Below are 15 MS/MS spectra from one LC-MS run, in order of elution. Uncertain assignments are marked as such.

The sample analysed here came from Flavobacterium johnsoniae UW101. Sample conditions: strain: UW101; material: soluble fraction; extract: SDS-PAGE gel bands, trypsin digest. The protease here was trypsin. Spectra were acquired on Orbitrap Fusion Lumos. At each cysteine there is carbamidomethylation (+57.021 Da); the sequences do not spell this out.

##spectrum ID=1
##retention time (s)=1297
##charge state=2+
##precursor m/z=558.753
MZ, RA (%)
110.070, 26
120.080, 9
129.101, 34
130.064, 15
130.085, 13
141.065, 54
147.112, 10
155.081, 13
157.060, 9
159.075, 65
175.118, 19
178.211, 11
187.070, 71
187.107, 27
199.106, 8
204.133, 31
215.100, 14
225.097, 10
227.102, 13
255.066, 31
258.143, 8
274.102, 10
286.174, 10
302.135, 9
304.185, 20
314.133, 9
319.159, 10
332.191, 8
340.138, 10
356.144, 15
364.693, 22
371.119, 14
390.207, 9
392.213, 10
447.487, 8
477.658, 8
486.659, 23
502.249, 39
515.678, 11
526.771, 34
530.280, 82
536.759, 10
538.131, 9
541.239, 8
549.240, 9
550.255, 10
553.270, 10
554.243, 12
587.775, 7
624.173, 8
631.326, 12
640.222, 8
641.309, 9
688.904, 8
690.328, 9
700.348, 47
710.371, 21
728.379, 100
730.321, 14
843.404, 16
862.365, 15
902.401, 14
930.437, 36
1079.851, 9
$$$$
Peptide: unknown

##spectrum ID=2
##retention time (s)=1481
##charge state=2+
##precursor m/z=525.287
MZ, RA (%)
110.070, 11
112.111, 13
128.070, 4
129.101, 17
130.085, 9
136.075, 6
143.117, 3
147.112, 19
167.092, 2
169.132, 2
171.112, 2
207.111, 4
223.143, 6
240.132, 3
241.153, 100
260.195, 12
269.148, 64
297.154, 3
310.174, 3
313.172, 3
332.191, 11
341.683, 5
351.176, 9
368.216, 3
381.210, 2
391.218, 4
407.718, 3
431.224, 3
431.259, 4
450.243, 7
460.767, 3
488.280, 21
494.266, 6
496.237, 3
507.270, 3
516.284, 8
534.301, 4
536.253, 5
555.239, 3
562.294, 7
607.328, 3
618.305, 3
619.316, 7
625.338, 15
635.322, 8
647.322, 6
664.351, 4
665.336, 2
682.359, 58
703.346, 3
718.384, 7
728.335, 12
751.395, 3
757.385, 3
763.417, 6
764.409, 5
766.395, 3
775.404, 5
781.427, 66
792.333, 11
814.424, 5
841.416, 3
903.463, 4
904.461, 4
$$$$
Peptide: TAFELRGAGK
Chance of being right: 25%
Also possible: VAQGVVDAYK [15%]; anything else [60%]
Peak annotations, assuming the first: {"y1-H2O": 129.101, "y1-NH3": 130.085, "y1": 147.112, "y4": 332.191, "precursor-H2O 2+": 516.284, "b6": 718.384, "b7": 775.404, "b9": 903.463, "b9 M+1": 904.461}

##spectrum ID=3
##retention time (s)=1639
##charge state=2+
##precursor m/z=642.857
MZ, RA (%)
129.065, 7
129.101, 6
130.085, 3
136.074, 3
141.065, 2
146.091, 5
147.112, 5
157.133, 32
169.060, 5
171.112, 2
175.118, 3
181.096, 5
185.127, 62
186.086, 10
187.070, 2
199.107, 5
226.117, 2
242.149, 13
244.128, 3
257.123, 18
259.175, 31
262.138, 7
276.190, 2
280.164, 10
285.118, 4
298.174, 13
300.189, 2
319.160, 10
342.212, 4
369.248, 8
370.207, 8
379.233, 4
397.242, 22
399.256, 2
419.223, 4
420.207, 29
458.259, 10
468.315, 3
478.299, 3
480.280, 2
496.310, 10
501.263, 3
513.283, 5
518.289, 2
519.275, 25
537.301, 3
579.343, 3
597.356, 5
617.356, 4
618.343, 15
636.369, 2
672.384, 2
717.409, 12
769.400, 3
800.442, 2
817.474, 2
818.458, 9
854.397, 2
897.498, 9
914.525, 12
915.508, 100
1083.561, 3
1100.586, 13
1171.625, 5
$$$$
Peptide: IQEIATKEQPK
Chance of being right: 60%
Also possible: anything else [40%]
Peak annotations: {"y1-H2O": 129.101, "y1-NH3": 130.085, "y1": 147.112, "b2": 242.149, "y4": 501.263, "y9-H2O 2+": 513.283, "b5-H2O": 537.301, "y8-NH3": 897.498, "y8": 914.525, "y10": 1171.625}

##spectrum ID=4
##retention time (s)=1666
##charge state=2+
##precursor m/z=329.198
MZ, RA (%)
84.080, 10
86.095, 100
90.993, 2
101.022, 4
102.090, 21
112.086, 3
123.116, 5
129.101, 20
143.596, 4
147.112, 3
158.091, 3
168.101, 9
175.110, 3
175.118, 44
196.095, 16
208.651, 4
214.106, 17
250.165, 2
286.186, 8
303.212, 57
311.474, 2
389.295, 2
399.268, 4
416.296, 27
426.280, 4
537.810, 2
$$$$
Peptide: unassigned

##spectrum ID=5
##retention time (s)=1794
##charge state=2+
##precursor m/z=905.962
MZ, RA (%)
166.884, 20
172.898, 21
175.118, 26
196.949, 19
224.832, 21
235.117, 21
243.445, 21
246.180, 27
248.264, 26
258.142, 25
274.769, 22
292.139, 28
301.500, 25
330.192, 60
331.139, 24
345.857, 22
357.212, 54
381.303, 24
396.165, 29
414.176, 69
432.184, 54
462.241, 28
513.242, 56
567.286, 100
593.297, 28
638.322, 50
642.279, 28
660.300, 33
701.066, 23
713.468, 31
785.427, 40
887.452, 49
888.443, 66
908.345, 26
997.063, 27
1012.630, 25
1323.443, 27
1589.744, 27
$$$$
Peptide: no peptide assigned

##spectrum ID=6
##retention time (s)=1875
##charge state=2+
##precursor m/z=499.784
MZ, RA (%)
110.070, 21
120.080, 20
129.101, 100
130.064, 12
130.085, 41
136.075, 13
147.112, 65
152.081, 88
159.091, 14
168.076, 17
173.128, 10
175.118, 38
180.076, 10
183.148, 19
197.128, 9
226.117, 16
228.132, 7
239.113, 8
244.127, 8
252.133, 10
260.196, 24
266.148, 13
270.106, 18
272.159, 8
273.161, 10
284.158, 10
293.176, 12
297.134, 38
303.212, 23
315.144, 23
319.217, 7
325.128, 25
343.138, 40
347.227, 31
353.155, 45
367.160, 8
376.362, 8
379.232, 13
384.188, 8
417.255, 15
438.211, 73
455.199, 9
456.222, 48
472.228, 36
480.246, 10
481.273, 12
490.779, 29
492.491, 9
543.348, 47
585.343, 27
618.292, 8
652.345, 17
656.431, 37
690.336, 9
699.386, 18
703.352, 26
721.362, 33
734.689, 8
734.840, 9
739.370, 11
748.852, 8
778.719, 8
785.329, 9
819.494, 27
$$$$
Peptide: unidentified

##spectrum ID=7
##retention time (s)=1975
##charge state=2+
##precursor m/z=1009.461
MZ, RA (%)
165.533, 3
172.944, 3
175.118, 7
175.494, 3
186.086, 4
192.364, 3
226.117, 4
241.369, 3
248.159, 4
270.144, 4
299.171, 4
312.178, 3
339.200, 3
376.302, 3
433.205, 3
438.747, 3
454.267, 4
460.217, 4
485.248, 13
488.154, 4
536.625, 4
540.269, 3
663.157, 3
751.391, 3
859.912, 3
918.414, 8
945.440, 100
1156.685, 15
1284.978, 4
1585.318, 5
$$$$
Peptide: none found

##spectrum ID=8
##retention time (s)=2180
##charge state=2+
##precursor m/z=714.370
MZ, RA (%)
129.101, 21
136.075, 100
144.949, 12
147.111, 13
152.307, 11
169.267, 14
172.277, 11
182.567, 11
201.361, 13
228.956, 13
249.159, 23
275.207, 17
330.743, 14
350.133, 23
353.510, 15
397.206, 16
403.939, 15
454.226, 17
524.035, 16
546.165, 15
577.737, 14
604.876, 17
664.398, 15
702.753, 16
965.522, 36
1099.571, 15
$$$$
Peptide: DAYISVDFLEKK
Chance of being right: 90%
Also possible: nothing close
Source protein: Oxidoreductase domain protein (Fjoh_3447, A5FEA6)
Peak annotations: {"y1-H2O": 129.101, "immonium Y": 136.075, "y1": 147.111, "y2": 275.207, "b3": 350.133, "y5": 664.398, "y8": 965.522}

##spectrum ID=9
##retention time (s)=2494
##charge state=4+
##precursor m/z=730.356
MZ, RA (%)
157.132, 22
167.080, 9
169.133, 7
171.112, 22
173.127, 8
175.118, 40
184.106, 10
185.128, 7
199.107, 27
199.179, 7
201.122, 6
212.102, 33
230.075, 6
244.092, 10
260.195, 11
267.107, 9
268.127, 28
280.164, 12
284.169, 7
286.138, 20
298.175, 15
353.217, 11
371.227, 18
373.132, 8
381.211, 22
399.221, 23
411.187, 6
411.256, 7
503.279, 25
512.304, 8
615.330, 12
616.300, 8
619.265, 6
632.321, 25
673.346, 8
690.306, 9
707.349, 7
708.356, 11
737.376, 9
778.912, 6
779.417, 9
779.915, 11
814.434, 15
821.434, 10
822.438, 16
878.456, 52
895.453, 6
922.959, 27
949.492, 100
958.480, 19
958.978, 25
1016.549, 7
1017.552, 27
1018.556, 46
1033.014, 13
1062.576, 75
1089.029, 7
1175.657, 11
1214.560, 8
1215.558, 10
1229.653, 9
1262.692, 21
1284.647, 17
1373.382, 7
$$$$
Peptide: ALEEGLENFAGCAVIISHDRWFLDR
Chance of being right: 90%
Also possible: nothing close
Source protein: Energy-dependent translational throttle protein EttA (ettA, A5FFT5)
Peak annotations: {"a2": 157.132, "y1": 175.118, "b2": 185.128, "y9 2+": 616.300, "y12 2+": 778.912, "y12 2+ M+1": 779.417, "y12 2+ M+2": 779.915, "y13 2+": 814.434, "y15 2+": 922.959, "y16 2+": 958.480, "y16 2+ M+1": 958.978, "y18 2+": 1089.029, "y9-NH3": 1214.560, "y9-NH3 M+1": 1215.558}

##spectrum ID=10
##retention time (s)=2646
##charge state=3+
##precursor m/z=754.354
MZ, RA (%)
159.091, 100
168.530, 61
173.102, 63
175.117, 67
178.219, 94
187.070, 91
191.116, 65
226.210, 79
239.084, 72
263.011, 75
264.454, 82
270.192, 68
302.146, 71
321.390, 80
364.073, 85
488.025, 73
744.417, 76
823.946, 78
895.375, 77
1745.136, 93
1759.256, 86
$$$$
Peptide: none found

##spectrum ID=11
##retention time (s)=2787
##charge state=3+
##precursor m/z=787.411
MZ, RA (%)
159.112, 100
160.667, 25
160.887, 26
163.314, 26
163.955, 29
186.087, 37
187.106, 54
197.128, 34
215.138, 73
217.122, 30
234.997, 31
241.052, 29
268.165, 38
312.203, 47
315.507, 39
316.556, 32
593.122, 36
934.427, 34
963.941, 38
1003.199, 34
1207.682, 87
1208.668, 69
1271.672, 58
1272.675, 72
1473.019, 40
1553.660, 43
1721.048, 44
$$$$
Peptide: no reliable match

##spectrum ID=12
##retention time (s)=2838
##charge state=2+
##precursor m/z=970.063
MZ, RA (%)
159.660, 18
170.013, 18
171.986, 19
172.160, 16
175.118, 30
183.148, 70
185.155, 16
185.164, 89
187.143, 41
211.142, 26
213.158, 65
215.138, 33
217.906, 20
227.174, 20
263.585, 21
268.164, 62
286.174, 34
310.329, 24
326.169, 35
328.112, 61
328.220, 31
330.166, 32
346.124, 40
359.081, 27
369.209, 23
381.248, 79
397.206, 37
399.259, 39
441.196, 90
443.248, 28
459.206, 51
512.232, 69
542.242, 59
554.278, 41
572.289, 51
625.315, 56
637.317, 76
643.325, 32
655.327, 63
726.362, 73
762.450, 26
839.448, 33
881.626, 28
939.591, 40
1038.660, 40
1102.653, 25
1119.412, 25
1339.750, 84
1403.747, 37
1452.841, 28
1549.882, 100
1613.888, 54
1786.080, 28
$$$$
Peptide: LVIPLGEDVQIM[Oxidation]TLLIR
Chance of being right: 85%
Also possible: anything else [15%]
Source protein: Protein-L-isoaspartate O-methyltransferase (pcm, A5FEA5)
Peak annotations: {"y1": 175.118, "a2": 185.164, "b2": 213.158, "y6": 762.450, "y8-CH4SO": 939.591, "y9-CH4SO": 1038.660, "y9": 1102.653, "y12-CH4SO": 1339.750, "y12": 1403.747, "y13-CH4SO": 1452.841, "y14-CH4SO": 1549.882, "y14": 1613.888}

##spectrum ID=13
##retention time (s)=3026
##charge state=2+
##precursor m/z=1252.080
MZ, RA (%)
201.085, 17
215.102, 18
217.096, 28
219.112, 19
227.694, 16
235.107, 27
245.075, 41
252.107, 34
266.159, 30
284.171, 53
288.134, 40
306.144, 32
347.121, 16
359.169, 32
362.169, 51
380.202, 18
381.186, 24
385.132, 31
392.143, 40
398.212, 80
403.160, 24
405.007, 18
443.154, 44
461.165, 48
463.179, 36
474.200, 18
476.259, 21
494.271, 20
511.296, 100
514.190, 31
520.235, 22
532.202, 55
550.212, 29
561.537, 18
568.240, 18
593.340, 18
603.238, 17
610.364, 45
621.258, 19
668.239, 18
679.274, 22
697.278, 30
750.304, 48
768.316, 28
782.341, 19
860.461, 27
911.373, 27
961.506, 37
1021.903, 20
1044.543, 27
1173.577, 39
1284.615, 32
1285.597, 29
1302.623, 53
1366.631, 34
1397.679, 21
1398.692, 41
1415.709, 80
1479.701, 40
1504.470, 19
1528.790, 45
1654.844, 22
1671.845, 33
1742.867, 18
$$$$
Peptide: unidentified

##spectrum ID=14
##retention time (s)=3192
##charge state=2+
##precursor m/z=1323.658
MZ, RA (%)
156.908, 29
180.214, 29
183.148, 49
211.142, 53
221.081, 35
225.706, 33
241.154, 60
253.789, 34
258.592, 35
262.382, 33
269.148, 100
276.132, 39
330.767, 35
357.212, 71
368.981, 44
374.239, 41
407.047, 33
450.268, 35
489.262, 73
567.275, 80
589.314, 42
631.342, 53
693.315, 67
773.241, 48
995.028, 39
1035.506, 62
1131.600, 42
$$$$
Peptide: no confident match

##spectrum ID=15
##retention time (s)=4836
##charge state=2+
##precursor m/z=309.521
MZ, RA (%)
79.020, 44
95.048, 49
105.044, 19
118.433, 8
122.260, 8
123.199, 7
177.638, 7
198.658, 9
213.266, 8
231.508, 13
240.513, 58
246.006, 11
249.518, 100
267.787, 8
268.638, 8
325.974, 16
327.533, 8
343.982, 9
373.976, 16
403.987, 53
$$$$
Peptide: not identified